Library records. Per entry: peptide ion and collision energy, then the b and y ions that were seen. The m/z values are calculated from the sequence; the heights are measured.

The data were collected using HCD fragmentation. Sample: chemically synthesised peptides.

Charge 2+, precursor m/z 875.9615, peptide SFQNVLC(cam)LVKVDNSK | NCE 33
147.113,"31" <y1>
234.145,"12" <y2>
235.108,"29" <b2>
348.188,"28" <y3>
363.166,"32" <b3>
463.215,"27" <y4>
477.209,"49" <b4>
562.283,"44" <y5>
576.278,"45" <b5>
637.860,"9" <y11^2>
690.378,"66" <y6>
694.882,"8" <y12^2>
758.911,"9" <y13^2>
789.446,"47" <y7>
902.531,"28" <y8>
1062.561,"61" <y9>
1175.645,"100" <y10>
1274.714,"12" <y11>
1388.757,"30" <y12>

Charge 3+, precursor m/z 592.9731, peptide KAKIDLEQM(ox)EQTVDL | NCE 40
132.102,"86" <y1>
200.139,"16" <b2>
247.129,"100" <y2>
278.676,"1" <b5^2>
328.234,"12" <b3>
335.218,"1" <b6^2>
346.197,"1" <y3>
399.740,"4" <b7^2>
441.318,"9" <b4>
463.769,"12" <b8^2>
537.287,"8" <b9^2>
556.345,"15" <b5>
601.808,"7" <b10^2>
665.837,"4" <b11^2>
669.429,"11" <b6>
716.361,"1" <b12^2>
798.472,"13" <b7>
926.531,"9" <b8>
1073.566,"3" <b9>
1202.609,"2" <b10>

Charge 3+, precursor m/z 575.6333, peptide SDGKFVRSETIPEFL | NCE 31
132.102,"95" <y1>
203.066,"6" <b2>
260.088,"2" <b3>
279.170,"76" <y2>
388.183,"3" <b4>
408.213,"2" <y3>
503.751,"8" <b9^2>
505.266,"15" <y4>
535.251,"3" <b5>
546.290,"2" <y9^2>
554.275,"45" <b10^2>
610.817,"97" <b11^2>
634.320,"3" <b6>
659.344,"25" <b12^2>
723.865,"100" <b13^2>
790.421,"4" <b7>
797.399,"13" <b14^2>
848.440,"1" <y7>
1006.495,"4" <b9>
1107.543,"11" <b10>
1220.627,"50" <b11>
1446.722,"9" <b13>

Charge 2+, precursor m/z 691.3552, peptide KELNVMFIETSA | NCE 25
177.087,"100" <y2>
258.145,"3" <b2>
278.135,"70" <y3>
358.194,"2" <b6^2>
371.229,"8" <b3>
407.177,"35" <y4>
431.728,"21" <b7^2>
485.272,"5" <b4>
488.270,"21" <b8^2>
520.261,"21" <y5>
552.792,"29" <b9^2>
584.340,"44" <b5>
603.315,"34" <b10^2>
646.831,"8" <b11^2>
667.330,"13" <y6>
715.381,"51" <b6>
798.370,"11" <y7>
862.449,"76" <b7>
897.439,"2" <y8>
975.533,"93" <b8>
1104.576,"80" <b9>
1205.623,"33" <b10>